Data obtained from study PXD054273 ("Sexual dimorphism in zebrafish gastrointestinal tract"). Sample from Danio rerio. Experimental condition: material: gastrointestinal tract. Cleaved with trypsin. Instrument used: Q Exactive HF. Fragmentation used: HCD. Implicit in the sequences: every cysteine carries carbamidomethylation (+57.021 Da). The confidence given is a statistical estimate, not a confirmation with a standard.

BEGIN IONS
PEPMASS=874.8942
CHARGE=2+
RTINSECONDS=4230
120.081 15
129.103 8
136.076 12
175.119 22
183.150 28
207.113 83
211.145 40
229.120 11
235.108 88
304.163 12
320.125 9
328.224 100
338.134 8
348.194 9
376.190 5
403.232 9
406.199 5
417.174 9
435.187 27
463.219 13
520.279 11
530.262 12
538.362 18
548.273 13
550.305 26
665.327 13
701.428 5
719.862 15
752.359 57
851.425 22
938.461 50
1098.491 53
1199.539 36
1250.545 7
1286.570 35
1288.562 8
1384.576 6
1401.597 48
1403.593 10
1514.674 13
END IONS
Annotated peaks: y(1) +R 175.119, y(2) +E 304.163, y(3) +V 403.232, y(4) +F 550.305, y(5) +D 665.327, y(6) +S 752.359, y(7) +V 851.425, y(8) +S 938.461, y(9) +C 1098.491, y(10) +T 1199.539, y(11) +S 1286.570, y(12) +D 1401.597, y(13) +L 1514.674, b(2) +SF 235.108, b(3) +L 348.194, b(4) +D 463.219, y(12)-NH3 1384.576, a(2) 207.113, int. LD 229.120, int. FLD 376.190, imm F 120.081
First choice: SFLDSTCSVSDFVER (99%)
Modifications: only the fixed ones
Chemical formula: C74H113N19O28S
Theoretical neutral mass: 1747.7723 Da
Bonds covered: 13 of 14
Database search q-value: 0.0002
Measured neutral mass: 1747.774 Da